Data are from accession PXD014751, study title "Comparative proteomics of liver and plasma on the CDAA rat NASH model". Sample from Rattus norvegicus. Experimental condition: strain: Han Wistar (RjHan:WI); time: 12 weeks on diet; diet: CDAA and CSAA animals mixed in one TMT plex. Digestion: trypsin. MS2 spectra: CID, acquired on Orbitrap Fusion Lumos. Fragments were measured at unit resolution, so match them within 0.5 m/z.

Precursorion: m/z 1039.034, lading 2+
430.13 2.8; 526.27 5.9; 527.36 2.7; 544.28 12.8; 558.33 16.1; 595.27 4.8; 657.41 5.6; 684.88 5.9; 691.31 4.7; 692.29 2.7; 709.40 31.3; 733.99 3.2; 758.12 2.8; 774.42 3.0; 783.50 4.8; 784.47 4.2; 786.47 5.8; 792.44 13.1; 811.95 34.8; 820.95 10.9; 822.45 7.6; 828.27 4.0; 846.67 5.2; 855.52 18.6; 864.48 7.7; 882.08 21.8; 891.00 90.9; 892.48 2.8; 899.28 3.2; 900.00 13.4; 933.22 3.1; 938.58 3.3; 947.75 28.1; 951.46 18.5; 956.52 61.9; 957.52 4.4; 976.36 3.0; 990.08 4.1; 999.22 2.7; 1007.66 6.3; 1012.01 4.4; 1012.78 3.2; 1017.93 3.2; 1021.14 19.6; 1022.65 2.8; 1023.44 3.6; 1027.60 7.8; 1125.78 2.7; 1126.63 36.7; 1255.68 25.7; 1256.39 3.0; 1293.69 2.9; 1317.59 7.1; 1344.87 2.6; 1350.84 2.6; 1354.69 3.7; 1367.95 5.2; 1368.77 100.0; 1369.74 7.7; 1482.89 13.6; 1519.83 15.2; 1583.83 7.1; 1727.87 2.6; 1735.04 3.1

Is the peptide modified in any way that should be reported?
Yes, list a TMT 6/10/11-plex tag on the N-terminus.

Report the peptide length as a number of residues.
17 residues in total.

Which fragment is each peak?
y6+ at 595.27; y7+ at 709.40; y8+ at 822.45; y9+ at 951.46; y12+ at 1293.69; y14+ at 1519.83; b3+ at 558.33; b5+ at 784.47; b7+ at 1027.60; b8+ at 1126.63; b9+ at 1255.68; b10+ at 1368.77; b11+ at 1482.89; b12+ at 1583.83; b14+ at 1727.87; y7-H2O+ at 691.31; b10-H2O+ at 1350.84; b10+ isotope at 1369.74

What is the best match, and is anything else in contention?
#1 [TMT6plex]-LSQPEDQVEINTGSALF (99%)

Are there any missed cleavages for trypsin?
None.

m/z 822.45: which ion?
m/z 822.45 is identified as y8+, representing the last 8 residues (INTGSALF), charge 1+.